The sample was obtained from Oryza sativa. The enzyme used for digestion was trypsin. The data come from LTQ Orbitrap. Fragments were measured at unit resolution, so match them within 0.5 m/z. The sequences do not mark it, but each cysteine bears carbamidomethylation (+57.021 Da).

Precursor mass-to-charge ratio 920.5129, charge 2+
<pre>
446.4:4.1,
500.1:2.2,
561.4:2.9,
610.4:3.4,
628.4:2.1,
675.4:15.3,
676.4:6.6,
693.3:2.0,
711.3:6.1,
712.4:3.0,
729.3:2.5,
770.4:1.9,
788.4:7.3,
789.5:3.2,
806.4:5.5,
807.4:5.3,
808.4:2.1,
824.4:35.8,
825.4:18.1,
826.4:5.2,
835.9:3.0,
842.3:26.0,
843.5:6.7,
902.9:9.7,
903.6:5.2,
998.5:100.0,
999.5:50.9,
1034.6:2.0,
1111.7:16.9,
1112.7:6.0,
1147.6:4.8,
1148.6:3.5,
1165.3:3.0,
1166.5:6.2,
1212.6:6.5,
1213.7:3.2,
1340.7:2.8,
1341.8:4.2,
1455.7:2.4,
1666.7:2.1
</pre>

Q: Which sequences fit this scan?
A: {"GLLTDQTLPLLNDSALR": "confident"}

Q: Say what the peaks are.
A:
- y4, 446.4
- b5, 500.1
- y5, 561.4
- b6-H2O, 610.4
- b6, 628.4
- y6, 675.4
- y6 13C, 676.4
- b7-H2O, 711.3
- b7, 729.3
- y7-H2O, 770.4
- y7, 788.4
- y7 13C, 789.5
- b8-H2O, 824.4
- b8, 842.3
- b8 13C, 843.5
- y9, 998.5
- y9 13C, 999.5
- b10-H2O, 1034.6
- y10, 1111.7
- y10 13C, 1112.7
- b11-H2O, 1147.6
- y11, 1212.6
- y11 13C, 1213.7
- y12, 1340.7
- y13, 1455.7

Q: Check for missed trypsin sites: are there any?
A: None were missed.